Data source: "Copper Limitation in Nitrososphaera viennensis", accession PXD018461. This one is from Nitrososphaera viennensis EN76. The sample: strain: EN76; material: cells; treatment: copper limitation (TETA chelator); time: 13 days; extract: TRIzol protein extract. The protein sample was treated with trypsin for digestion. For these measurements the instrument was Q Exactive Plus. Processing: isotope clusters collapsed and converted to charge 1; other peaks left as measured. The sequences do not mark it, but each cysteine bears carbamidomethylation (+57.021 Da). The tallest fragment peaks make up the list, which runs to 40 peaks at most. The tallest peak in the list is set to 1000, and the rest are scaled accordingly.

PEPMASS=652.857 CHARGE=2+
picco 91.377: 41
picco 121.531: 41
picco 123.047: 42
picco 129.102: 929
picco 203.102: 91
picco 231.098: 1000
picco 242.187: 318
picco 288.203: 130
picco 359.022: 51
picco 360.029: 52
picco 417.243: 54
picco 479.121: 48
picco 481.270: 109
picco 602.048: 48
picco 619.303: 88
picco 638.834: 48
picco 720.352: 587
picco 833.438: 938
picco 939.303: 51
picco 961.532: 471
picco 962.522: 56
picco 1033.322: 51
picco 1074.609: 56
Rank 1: TEIKLTSDELR (0.99)
PTMs: none
Formula: C55H97N15O21
Explained intensity: 72%
Cleavages seen: 7 of 10
Protein: Probable transcription termination protein NusA (nusA, A0A060HPV4)
Observed mass: 1303.699 Da
Fragment annotation: 288.203 (y2), 417.243 (y3), 619.303 (y5), 720.352 (y6), 833.438 (y7), 961.532 (y8), 481.270 (y8++), 1074.609 (y9), 231.098 (b2), 203.102 (a2), 242.187 (internal-IK)